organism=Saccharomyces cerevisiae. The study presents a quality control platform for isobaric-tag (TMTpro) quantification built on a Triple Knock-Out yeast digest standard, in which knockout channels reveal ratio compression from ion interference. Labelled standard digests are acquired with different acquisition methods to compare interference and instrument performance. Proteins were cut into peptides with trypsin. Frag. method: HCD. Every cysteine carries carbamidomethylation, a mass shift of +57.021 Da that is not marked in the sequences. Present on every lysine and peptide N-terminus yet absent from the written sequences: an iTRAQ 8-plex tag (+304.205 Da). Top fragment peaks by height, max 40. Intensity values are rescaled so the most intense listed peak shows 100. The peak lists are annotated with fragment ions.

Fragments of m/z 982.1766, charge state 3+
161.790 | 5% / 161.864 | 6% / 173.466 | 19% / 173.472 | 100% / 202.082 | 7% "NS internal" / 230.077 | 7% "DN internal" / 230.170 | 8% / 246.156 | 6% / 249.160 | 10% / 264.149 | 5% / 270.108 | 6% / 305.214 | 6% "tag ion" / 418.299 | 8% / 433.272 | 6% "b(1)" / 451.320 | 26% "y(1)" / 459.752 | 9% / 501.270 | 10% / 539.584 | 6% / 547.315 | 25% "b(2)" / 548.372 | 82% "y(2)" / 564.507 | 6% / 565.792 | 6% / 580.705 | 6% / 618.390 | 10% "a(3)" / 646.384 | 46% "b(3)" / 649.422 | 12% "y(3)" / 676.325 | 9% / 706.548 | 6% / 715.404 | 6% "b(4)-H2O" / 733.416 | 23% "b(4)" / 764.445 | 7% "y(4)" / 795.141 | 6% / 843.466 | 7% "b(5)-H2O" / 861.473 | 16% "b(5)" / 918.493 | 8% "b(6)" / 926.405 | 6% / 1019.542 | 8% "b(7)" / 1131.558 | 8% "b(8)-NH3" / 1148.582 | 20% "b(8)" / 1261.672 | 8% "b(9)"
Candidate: QNVSQGTELNSYLVDNNDTPK
Chance of being right: 0.99
Share of listed intensity explained: 58% | Bond coverage: 13 of 20 | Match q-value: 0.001 | Protein: Polyphosphatase (PPX1, P38698) | Residues: 113-133 | Protein's organism: Saccharomyces cerevisiae | Measured neutral mass: 2943.508 Da | Residues whose order the peaks leave open: N10-N17